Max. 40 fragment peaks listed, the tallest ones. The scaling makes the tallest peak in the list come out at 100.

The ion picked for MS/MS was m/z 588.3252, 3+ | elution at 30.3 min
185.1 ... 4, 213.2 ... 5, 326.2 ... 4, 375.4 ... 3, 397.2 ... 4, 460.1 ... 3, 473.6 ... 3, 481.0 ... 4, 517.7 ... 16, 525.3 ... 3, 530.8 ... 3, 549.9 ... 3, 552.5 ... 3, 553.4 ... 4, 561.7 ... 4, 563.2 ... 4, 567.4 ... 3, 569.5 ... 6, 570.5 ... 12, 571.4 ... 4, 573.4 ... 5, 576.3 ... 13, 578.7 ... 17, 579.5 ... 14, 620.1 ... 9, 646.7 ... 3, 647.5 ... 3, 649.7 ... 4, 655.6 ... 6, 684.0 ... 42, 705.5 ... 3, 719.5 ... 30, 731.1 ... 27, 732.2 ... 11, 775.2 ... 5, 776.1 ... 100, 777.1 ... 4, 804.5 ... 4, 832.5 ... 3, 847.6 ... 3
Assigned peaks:
620.1 → y_13++
655.6 → y_14++
684.0 → y_15++
719.5 → y_16++
776.1 → y_17++
517.7 → y_17+++
832.5 → y_18++
213.2 → b_2
326.2 → b_3
397.2 → b_4
525.3 → b_6
185.1 → a_2
Candidates, best first:
  VIIAGAGGAAHLPGM[Carbamidomethyl]TAAK (0.60)
  VIIAGAGGAAH[Carbamidomethyl]LPGMTAAK (0.10)
  something else (0.30)
Measured neutral mass: 1761.954 Da

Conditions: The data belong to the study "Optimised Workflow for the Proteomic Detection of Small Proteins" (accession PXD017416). Source organism: Bacillus subtilis subsp. subtilis str. 168. Conditions of this sample: strain: 168 trp+; material: cells (intracellular proteins); extract: Lys-C digest; method: LTQ Orbitrap Elite, CID. The spectra were recorded with CID fragmentation. Fragment m/z values are accurate only to about 0.5.